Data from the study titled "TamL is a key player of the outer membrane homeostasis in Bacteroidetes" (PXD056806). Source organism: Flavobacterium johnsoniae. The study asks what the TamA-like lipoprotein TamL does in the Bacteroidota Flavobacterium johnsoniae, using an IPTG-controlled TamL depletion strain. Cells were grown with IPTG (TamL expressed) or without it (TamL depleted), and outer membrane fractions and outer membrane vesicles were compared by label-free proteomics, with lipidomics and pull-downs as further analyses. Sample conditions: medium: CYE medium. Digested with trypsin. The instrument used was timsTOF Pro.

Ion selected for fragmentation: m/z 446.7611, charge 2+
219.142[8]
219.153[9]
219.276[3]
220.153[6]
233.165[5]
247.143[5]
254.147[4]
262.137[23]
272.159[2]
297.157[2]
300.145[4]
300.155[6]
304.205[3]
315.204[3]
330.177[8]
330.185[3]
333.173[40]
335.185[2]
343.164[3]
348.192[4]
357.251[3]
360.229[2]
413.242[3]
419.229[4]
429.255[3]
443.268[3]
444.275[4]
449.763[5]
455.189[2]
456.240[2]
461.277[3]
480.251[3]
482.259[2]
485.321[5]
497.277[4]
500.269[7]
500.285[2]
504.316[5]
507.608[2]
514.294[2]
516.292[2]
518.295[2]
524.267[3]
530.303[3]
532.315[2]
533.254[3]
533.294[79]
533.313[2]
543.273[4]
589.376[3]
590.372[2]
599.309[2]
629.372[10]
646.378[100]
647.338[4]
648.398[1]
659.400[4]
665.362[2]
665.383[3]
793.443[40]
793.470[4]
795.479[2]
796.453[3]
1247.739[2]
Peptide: VFISIADK
How sure: 95%
Calculated monoisotopic mass: 891.5066 Da
Error: +1.2 ppm
Share of listed intensity explained: 65%
Termini: one end was not made by the enzyme
Residues the ladder does not order: S4-I5, D7-K8
Fragment matches:
y6 646.378
y5 533.294
y7 793.443
y3 333.173
y2 262.137
a2 219.153
internal IAD 300.155
b2 247.143
internal SIA-H2O 254.147
internal FIS 348.192
b4-H2O 429.255
internal FISI 461.277
internal SIA 272.159
b3 360.229